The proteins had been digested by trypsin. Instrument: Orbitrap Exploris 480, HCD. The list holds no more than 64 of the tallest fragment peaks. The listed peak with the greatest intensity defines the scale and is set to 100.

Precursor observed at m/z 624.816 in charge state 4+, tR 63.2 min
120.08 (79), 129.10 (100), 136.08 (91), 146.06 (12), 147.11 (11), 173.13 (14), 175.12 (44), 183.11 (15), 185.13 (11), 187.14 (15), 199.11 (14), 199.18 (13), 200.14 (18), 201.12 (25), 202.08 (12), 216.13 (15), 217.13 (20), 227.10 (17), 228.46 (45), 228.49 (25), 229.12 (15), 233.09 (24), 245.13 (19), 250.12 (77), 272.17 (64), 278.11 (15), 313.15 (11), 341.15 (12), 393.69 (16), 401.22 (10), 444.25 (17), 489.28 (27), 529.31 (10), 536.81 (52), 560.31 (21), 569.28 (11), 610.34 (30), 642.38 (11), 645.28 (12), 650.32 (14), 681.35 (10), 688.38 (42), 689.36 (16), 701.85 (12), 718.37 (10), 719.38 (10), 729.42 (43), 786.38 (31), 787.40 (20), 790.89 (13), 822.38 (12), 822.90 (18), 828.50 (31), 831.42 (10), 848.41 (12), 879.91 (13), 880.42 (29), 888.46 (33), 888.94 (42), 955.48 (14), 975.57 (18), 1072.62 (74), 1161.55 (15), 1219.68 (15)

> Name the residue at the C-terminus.
Arginine (R).

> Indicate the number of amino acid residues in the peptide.
A total of 21 residues.

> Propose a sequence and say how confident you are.
#1 NYDSKIPENSEFPFVSLKEPR (0.99)

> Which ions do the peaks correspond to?
imm(Y) 136.08, imm(F) 120.08, a2 250.12, y9 1072.62, y2 272.17, y9++ 536.81, y1 175.12, y6 729.42, y15++ 888.46, y7 828.50, y10++ 610.34, internal-SL 201.12, internal-FP-CO 217.13, internal-FP 245.13, y8 975.57, internal-PE 227.10, internal-DSKI 444.25, internal-SK 216.13, internal-SL-H2O 183.11, y10 1219.68, b20++ 1161.55, b2 278.11, internal-SL-CO 173.13, internal-PE-CO 199.11, internal-NS 202.08, internal-PEN 341.15, y5 642.38, y3 401.22, y4 529.31, y12++ 718.37, y14-NH3++ 831.42

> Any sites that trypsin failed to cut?
2 left uncut: after K5 and K18.